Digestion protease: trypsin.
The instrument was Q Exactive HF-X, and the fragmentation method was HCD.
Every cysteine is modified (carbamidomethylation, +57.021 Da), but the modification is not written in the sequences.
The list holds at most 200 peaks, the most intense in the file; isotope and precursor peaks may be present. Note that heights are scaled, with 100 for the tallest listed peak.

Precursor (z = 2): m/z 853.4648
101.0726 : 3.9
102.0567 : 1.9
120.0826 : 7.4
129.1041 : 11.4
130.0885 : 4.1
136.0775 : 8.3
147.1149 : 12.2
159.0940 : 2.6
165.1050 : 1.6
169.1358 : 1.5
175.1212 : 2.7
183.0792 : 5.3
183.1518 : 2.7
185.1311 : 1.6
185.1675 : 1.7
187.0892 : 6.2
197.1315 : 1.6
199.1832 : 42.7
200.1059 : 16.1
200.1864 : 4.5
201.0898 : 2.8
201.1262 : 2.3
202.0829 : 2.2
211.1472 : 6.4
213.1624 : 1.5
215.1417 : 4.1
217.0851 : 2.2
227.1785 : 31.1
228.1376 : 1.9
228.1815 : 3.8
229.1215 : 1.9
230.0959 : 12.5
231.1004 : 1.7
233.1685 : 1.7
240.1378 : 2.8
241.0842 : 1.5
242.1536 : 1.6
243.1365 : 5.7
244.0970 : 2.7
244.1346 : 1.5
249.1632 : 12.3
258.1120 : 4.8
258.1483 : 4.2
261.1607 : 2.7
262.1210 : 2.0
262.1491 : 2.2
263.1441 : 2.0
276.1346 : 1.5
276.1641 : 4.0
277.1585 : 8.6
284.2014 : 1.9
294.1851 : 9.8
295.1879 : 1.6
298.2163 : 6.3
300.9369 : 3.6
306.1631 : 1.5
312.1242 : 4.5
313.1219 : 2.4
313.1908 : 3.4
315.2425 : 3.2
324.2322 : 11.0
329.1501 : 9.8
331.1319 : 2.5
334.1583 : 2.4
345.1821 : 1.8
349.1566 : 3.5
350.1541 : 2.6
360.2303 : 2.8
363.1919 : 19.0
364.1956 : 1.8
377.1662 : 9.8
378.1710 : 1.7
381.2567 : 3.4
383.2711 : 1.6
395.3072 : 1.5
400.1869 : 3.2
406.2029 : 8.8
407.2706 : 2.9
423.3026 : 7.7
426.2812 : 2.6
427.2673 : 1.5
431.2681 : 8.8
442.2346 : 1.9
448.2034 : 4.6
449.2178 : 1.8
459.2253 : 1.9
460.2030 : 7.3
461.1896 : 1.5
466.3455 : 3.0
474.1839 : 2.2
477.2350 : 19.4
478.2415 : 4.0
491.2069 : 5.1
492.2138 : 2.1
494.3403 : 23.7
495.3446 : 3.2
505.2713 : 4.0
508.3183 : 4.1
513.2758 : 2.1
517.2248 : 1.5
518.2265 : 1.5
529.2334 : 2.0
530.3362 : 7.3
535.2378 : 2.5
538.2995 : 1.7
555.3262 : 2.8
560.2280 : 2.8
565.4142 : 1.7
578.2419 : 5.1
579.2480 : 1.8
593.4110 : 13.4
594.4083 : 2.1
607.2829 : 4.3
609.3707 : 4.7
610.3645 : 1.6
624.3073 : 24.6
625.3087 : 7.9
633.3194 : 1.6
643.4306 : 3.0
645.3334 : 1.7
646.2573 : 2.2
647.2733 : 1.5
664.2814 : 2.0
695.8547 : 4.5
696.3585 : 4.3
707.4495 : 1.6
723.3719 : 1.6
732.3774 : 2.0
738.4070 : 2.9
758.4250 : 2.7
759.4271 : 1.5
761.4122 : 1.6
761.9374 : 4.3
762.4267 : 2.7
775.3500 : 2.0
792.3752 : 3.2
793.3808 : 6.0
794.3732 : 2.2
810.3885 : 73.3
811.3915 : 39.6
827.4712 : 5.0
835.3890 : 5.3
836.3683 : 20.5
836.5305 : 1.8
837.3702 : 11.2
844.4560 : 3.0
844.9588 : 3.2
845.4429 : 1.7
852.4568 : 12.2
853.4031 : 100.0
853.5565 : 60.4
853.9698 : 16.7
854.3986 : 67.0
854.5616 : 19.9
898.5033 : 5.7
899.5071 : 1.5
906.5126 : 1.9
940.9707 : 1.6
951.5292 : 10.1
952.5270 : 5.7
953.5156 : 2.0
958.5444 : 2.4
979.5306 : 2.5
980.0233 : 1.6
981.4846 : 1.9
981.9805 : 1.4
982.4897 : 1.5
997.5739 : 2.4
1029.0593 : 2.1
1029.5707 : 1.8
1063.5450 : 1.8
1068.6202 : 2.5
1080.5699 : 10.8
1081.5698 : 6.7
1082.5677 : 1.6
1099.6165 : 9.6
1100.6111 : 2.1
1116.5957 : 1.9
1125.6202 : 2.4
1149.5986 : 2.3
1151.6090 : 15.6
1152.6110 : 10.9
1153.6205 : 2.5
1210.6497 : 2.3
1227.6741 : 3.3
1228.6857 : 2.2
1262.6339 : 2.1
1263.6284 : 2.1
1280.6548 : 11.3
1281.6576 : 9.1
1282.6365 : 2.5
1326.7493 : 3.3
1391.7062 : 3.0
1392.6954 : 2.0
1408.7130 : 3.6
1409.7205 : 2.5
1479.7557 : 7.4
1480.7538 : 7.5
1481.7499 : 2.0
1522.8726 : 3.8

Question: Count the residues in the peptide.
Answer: Number of residues: 15.

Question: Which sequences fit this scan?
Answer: LIAQEAEVNETTIFK, 0.99

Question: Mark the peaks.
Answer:
- 101.07: imm. Q
- 102.06: imm. E
- 120.08: imm. F
- 129.10: y1-H2O
- 130.09: y1-NH3
- 147.11: y1
- 199.18: a2
- 200.19: a2 iso1
- 227.18: b2
- 228.18: b2 iso1
- 277.16: y2-NH3
- 294.19: y2
- 295.19: y2 iso1
- 298.22: b3
- 313.19: IAQ internal
- 329.15: AQE internal
- 400.19: AQEA internal
- 407.27: y3
- 426.28: b4
- 442.23: IAQE internal
- 508.32: y4
- 538.30: b5-NH3
- 555.33: b5
- 609.37: y5
- 695.85: y12-H2O++
- 696.36: y12-H2O++ iso1
- 738.41: y6
- 844.46: precursor-H2O++
- 844.96: precursor-H2O++ iso1
- 951.53: y8
- 952.53: y8 iso1
- 1063.55: y9-NH3
- 1080.57: y9
- 1081.57: y9 iso1
- 1082.57: y9 iso2
- 1151.61: y10
- 1152.61: y10 iso1
- 1153.62: y10 iso2
- 1262.63: y11-H2O
- 1263.63: y11-H2O iso1
- 1280.65: y11
- 1281.66: y11 iso1
- 1282.64: b12-NH3
- 1408.71: y12
- 1409.72: y12 iso1
- 1479.76: y13
- 1480.75: y13 iso1
- 1481.75: y13 iso2
Probable co-eluting peptide: FQDTFAVAPAEAAIQK (2+, m/z 853.95): b4 492.21, y5 530.34, y8 827.47, y10 997.57, y11 1068.62